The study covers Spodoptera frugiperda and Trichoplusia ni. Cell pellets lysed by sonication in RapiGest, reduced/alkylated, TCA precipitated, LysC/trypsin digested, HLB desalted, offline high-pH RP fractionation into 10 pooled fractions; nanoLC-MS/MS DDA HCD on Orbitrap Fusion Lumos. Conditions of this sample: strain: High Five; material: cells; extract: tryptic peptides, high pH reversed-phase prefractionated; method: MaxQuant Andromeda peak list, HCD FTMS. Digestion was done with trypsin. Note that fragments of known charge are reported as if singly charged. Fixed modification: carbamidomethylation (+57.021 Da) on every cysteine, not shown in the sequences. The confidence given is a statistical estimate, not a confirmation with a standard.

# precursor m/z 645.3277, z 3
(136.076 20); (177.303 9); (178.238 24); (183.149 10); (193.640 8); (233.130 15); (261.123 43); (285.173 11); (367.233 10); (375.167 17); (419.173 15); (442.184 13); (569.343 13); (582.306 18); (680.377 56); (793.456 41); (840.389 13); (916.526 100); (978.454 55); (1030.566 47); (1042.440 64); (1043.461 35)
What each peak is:
y4 582.306
y6 +EE 840.389
y8 +SD 1042.440
b4 367.233
b7 +ANQ 680.377
b8 +L 793.456
y8-CH4SO 978.454
Best match: APVVANQLVSDEELM(ox)FR, probable, 90%
PTMs: oxidation on M15
Calculated monoisotopic mass: 1932.9615 Da
Error: -0.1 ppm
Intensity explained: 40%
Bonds covered: 6 of 16
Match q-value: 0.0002
Neutral mass: 1932.961 Da
Residues whose order the peaks leave open: A1-V4, A5-Q7, S10-D11, L14-R17